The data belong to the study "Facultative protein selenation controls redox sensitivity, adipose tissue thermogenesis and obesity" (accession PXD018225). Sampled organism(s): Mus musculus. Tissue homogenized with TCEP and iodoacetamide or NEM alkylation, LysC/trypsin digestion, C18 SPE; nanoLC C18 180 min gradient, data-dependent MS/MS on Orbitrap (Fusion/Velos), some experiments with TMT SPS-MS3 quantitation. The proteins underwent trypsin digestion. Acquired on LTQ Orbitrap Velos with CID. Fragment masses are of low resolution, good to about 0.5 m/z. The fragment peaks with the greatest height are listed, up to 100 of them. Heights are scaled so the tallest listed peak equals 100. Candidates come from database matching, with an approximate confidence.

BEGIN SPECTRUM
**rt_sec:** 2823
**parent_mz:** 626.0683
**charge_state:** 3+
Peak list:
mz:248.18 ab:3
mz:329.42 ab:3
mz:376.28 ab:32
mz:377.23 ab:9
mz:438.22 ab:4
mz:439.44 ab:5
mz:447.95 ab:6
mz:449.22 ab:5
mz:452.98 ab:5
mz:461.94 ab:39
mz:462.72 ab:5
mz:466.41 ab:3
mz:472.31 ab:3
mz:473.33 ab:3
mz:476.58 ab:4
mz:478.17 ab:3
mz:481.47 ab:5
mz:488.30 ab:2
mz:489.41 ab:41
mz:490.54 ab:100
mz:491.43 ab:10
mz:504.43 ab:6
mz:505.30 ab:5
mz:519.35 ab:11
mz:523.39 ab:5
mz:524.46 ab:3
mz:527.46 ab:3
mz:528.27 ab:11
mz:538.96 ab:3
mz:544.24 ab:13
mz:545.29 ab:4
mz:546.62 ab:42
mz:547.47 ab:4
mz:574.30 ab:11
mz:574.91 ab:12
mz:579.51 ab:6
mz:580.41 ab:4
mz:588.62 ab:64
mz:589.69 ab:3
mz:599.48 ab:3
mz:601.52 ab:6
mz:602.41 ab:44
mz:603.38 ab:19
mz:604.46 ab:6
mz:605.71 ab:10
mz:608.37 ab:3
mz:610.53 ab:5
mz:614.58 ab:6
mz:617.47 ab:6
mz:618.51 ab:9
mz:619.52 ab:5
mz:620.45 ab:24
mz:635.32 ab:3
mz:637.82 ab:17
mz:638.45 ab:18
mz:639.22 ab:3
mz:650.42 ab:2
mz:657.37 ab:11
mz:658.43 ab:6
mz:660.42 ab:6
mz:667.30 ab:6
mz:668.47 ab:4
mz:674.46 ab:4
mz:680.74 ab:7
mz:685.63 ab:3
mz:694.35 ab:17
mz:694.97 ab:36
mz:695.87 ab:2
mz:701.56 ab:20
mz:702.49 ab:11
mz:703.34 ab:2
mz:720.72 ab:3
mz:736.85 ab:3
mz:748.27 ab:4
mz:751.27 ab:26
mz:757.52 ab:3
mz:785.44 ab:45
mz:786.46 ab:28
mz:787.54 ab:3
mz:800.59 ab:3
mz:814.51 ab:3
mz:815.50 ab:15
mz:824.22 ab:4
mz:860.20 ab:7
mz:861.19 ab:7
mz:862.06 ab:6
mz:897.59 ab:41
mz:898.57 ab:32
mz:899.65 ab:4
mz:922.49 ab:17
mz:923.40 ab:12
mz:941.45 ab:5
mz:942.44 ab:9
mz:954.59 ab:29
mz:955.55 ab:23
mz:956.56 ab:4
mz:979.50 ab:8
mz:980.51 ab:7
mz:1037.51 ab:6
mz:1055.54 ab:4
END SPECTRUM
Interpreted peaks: y1 +K(tmt) = 376.28, y2 +L = 489.41, y3 +L = 602.41, y4 +V = 701.56, y5 +V = 800.59, y6 +P = 897.59, y7 +G = 954.59, y8²⁺ +H = 546.62, b3 +(tmt)-SGV = 473.33, b4 +A = 544.24, b5 +L = 657.37, b6 +Q = 785.44, b7 +H = 922.49, b7²⁺ = 461.94, b8 +G = 979.50, b8²⁺ = 490.54, b10²⁺ +PV = 588.62, b11²⁺ +V = 637.82, b12²⁺ +L = 694.35, b13²⁺ +L = 751.27, y2-NH3 = 472.31, y1 iso1 = 377.23, b4 iso1 = 545.29, y3 iso1 = 603.38, b6 iso1 = 786.46, b7 iso1 = 923.40
Suggested sequence: (tmt)-SGVALQHGPVVLLK(tmt)
Confidence in the match: 99%
Lower-ranked matches: nothing close
Mods: a TMT 6/10/11-plex tag on the N-terminus and a TMT 6/10/11-plex tag on K14
Elemental formula: C81[13C]8H152N20[15N]2O21
Mass error: +6.3 ppm
Explained intensity: 58%
Bonds covered: 11 of 13